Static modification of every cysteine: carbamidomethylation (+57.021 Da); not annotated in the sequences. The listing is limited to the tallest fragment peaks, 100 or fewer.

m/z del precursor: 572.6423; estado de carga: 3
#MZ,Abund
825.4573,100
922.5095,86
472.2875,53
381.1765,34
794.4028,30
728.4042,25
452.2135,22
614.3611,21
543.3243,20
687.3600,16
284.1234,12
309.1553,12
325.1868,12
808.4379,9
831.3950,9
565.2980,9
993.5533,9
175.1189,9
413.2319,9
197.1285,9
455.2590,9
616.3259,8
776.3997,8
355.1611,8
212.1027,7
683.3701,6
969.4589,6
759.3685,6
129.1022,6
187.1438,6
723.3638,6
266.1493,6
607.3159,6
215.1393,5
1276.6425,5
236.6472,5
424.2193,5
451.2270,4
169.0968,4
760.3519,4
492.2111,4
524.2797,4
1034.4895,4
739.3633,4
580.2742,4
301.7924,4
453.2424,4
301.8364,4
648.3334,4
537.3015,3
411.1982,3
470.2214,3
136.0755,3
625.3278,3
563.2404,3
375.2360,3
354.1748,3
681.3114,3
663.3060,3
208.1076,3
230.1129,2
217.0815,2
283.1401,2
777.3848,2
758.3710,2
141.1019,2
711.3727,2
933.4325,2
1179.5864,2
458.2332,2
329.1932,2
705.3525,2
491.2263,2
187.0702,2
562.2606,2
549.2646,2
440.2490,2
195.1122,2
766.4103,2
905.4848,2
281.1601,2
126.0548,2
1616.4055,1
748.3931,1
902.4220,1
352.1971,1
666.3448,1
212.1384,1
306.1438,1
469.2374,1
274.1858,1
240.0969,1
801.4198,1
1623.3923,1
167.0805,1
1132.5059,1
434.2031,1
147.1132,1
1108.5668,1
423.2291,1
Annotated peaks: 141.1019: int PA-CO, 169.0968: int PA, 175.1189: y1, 187.0702: int AD, 187.1438: a2, 195.1122: int PP, 197.1285: b2-H2O, 212.1027: int PN, 215.1393: b2, 230.1129: int TQ, 236.6472: y4++, 266.1493: int PPA, 274.1858: y2, 283.1401: int PNA, 284.1234: int PAD, 309.1553: int PPN, 325.1868: b3-H2O, 354.1748: int PNAA, 355.1611: int PADA, 375.2360: y3, 381.1765: int PPAD, 413.2319: y8++, 424.2193: int TQPP, 440.2490: b4, 451.2270: int PPNAA, 452.2135: int PPADA, 453.2424: y9-NH3++, 455.2590: y4-NH3, 472.2875: y4, 537.3015: b5, 543.3243: y5, 549.2646: int PPADAP, 614.3611: y6, 687.3600: y14++, 705.3525: b7-H2O, 711.3727: y7-NH3, 723.3638: b7, 728.4042: y7, 766.4103: a8, 776.3997: b8-H2O, 794.4028: b8, 808.4379: y8-NH3, 825.4573: y8, 905.4848: y9-NH3, 922.5095: y9, 993.5533: y10, 1108.5668: y11
Possible peptides:
1) ITQPPADAPPNAAPTVR (99%)
Formula: C75H122N22O24 | Theoretical neutral mass: 1714.9002 Da | Precursor mass error: +2.8 ppm | Matched intensity: 79% | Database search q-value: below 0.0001 | From protein: DUF4110 domain-containing protein (SMACR_00381, A0A8S8ZMV9) | Protein's organism: Sordaria macrospora

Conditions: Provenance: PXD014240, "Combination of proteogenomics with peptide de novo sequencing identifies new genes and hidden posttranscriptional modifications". Taxon: Sordaria macrospora. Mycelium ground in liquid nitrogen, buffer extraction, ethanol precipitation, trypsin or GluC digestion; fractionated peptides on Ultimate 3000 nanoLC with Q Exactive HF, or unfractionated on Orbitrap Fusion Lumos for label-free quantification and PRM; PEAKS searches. Sample conditions: strain: R19027 (wild type); genotype: wild type; genome: PRJNA391581; material: mycelium; time: 7 days; medium: BMM liquid medium; method: trypsin digestion, pH 8. The digesting enzyme was trypsin.